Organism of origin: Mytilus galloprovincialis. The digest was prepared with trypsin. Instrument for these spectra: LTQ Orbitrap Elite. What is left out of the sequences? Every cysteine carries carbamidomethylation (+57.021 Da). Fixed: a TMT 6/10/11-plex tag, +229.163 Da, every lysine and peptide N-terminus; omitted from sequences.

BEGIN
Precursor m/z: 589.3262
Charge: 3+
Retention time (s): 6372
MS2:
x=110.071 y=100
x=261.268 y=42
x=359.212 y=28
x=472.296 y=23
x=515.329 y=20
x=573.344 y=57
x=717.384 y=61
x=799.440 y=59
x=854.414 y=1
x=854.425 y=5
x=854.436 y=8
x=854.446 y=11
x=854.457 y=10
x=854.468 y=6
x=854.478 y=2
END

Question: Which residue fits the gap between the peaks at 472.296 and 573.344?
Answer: Measured gap 101.048 versus residue mass 101.048: a match to threonine (T).

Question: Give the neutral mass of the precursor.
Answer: 1764.957 Da, the result of (m/z minus 1.00728) times 3.

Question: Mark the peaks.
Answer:
* 110.07 = Imm-H
* 359.21 = b1
* 472.30 = b2
* 515.33 = y4
* 573.34 = b3
* 717.38 = y6
* 799.44 = b5
* 854.45 = y7

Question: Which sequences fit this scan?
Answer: EITPELHSDNLIR (high, 99%)

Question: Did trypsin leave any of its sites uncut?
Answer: No, none.

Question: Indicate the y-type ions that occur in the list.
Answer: y4, y6 and y7.

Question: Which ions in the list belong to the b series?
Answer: b1, b2, b3 and b5.